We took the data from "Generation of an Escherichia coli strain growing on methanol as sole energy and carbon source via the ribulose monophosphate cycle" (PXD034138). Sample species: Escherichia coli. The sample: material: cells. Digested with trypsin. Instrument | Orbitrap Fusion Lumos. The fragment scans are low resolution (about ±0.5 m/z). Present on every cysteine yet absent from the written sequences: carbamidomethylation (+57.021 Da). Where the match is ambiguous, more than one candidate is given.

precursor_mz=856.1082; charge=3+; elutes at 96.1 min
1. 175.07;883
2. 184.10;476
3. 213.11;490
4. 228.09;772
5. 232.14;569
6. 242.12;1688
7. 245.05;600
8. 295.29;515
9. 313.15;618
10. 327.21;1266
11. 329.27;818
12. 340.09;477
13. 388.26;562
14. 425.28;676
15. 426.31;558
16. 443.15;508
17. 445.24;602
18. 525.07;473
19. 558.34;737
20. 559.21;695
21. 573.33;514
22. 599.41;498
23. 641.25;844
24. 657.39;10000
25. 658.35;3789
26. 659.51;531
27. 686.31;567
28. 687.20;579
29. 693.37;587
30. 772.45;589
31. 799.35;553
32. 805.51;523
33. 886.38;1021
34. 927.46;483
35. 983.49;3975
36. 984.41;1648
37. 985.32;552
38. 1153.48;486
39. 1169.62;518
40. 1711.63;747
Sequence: IKSLDELQDGSQVAVPNDPTNLGR - 0.99
Chemical formula: C108H180N32O40
Calculated monoisotopic mass: 2565.3035 Da
Intensity explained: 69%
Bond coverage: 12 of 23
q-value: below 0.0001
Organism: Escherichia coli
Order not fixed by the main ion series: I1-K2, L4-E6, D9-V13, A14-V15, P19-L22
Marked peaks:
y(6)	657.39
y(9)	983.49
y(6) iso1	658.35
b(2)	242.12
y(9) iso1	984.41
y(3)-H2O	327.21
y(8)	886.38
y(1)	175.07
b(3)	329.27
b(4)-NH3	425.28
y(7)	772.45
y(2)	232.14
b(6)	686.31
b(7)	799.35
b(11)-NH3	1169.62
y(11)	1153.48
b(8)	927.46